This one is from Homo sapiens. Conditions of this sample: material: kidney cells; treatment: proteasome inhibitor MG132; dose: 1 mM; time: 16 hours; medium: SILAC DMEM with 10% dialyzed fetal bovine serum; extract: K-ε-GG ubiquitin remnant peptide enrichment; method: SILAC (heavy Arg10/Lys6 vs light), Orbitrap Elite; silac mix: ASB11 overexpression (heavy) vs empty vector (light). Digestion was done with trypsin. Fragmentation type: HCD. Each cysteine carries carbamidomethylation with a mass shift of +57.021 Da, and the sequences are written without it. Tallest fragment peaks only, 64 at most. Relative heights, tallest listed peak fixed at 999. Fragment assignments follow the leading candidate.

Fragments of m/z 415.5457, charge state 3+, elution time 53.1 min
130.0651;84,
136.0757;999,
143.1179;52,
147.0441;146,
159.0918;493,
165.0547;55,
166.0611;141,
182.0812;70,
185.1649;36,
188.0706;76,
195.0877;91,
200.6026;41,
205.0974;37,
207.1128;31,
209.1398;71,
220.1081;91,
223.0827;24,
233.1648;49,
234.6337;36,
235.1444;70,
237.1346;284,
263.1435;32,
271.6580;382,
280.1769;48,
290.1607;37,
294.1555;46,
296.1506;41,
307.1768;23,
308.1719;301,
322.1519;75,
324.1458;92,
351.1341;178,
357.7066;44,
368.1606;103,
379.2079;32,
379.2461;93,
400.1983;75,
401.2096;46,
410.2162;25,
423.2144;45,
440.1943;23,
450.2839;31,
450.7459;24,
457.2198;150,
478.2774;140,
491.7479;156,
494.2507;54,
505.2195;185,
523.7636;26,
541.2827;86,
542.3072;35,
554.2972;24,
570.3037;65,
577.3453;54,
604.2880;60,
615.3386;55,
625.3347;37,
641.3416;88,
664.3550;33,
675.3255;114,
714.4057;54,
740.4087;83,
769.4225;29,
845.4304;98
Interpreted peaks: Imm-Y 136.08, Imm-W 159.09, y1 182.08, internal HG 195.09, b3^2 200.60, internal VH-CO 209.14, b4-H2O^2 220.11, a2 235.14, internal VH 237.13, internal VHG 294.16, internal HW-CO 296.15, internal HGI 308.17, internal HW 324.15, y2 368.16, internal HGIA 379.21, b3 400.20, y7^2 423.21, b4 457.22, y8^2 491.75, internal AVHW 494.25, y3 505.22, y9^2 541.28, a5 542.31, b5 570.30, y4 604.29, b6 641.34, y5 675.33, b7 740.41, y7 845.43
First choice: YVHGIAVHWY
Chance of being right: 99%
Chemical formula: C62H81N15O13
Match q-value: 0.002
Observed mass: 1243.615 Da
Specificity: one end was not made by the enzyme
Stretches of unproven order: none